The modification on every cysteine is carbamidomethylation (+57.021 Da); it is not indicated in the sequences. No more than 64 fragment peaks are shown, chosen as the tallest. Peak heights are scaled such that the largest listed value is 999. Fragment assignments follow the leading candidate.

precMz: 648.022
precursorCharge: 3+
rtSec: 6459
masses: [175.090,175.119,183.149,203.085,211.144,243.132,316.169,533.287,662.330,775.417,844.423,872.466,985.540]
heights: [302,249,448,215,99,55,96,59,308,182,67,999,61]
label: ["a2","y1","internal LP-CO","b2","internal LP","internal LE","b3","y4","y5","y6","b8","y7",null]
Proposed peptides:
  AMLAQSLEILPIECVVR, 99%
Modified residues: only the fixed ones
Theoretical neutral mass: 1941.0427 Da
Share of listed intensity explained: 98%
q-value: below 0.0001

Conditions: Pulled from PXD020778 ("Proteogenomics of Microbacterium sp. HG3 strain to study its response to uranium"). This sample is of Microbacterium sp. origin. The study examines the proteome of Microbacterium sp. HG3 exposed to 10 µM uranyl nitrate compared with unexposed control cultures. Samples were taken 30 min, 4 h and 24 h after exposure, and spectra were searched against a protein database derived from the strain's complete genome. Conditions of this sample: strain: HG3. Digested with trypsin. The instrument used was Q Exactive HF.